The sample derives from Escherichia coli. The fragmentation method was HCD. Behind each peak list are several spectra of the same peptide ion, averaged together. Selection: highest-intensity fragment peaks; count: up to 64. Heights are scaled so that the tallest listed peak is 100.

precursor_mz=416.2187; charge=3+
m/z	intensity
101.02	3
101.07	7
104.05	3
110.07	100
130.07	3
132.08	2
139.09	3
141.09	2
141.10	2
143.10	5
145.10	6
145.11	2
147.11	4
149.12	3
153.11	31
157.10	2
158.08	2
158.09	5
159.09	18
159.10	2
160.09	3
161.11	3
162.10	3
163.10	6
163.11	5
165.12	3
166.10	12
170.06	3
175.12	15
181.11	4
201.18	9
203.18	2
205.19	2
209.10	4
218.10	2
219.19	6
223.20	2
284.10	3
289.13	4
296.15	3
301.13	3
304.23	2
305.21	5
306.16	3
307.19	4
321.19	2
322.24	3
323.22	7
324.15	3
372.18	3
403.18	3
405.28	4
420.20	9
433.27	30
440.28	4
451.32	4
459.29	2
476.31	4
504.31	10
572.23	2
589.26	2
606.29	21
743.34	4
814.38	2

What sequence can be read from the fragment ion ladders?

Neutral precursor mass: 1245.634 Da, from m/z 416.2187 at charge 3+.

The y ions, taken from the C-terminus, build up from water plus a proton (19.018):
y1 175.12: +156.10 = R
y2 306.16: +131.04 = M
y3 420.20: +114.04 = N
y4 606.29: +186.09 = W
y5 743.34: +137.05 = H
y6 814.38: +71.04 = A
Last y ion to MH+: 432.26 = Q with the terminal +304.21

b series, read from the N-terminus, starting from a proton (1.007):
b1 433.27: +432.26 = Q with the terminal +304.21
b2 504.31: +71.04 = A

The matching peptide is (+304.21)-QAHWNMR; 1245.634 Da is its calculated mass.

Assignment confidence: 99%
Peak identities:
- 101.07: imm Q
- 104.05: imm M
- 110.07: imm H
- 158.09: y1-NH3
- 159.09: imm W
- 175.12: y1
- 181.11: AH-CO internal
- 209.10: AH internal
- 289.13: y2-NH3
- 296.15: HW-CO internal
- 301.13: WN internal
- 305.21: cleaved tag
- 306.16: y2
- 321.19: b3++
- 324.15: HW internal
- 372.18: y5++
- 403.18: y3-NH3
- 405.28: a1
- 420.20: y3
- 433.27: b1
- 476.31: a2
- 504.31: b2
- 589.26: y4-NH3
- 606.29: y4
- 743.34: y5
- 814.38: y6